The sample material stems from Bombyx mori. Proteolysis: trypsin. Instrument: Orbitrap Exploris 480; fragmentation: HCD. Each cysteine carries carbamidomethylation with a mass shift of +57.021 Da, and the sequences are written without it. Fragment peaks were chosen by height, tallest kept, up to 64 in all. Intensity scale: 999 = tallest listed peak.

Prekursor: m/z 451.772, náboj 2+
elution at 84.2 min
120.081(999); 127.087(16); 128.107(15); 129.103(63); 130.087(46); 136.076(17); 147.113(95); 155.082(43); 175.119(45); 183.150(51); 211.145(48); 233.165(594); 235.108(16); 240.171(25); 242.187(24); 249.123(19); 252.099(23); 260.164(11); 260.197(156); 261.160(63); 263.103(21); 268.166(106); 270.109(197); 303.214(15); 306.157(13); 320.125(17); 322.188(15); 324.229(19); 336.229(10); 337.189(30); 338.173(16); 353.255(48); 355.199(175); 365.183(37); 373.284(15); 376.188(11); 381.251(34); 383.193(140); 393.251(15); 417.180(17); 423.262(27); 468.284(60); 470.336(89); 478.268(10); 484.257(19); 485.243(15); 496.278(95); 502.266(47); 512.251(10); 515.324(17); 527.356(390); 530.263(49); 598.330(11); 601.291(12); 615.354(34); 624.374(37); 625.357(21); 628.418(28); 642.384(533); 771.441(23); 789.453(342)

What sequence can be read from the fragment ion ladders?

Precursor m/z 451.772, charge 2+, neutral mass 901.529 Da.

The y ladder begins at 19.018 (water plus a proton) and is read from the C-terminus:
y1 147.113: +128.095 = K
y2 260.197: +113.084 = L/I
y3 373.284: +113.087 = L/I
y4 470.336: +97.052 = P
y5 527.356: +57.020 = G
y6 642.384: +115.028 = D
y7 789.453: +147.069 = F
Subtracting the last y ion from MH+: 113.08 = L/I

b-ion series, N-terminus onward, starting at 1.007 (a proton):
b2 261.160: +260.153 = a gap that could be F + L/I
b3 376.188: +115.028 = D
b5 530.263: +154.075 = a gap that could be G + P
Delta mass, final b ion to full peptide (MH+ minus water): 354.26 = a gap, left open

The assignment is LFDGPLLK, and calculation gives its mass as 901.527 Da. The mass differences alone cannot distinguish L from I.

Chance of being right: 0.99
Fragment annotation: 147.113 (y1+), 260.197 (y2+), 373.284 (y3+), 470.336 (y4+), 527.356 (y5+), 642.384 (y6+), 789.453 (y7+), 261.160 (b2+), 376.188 (b3+), 530.263 (b5+), 129.103 (y1-H2O+), 130.087 (y1-NH3+), 242.187 (y2-H2O+), 624.374 (y6-H2O+), 625.357 (y6-NH3+), 771.441 (y7-H2O+), 512.251 (b5-H2O+), 233.165 (a2+), 502.266 (a5+), 127.087 (int. GP-CO), 155.082 (int. GP), 183.150 (int. PL-CO), 211.145 (int. PL), 235.108 (int. FD-CO), 263.103 (int. FD), 268.166 (int. GPL), 270.109 (int. DGP), 320.125 (int. FDG), 324.229 (int. PLL), 381.251 (int. GPLL), 383.193 (int. DGPL), 417.180 (int. FDGP), 120.081 (Imm-F)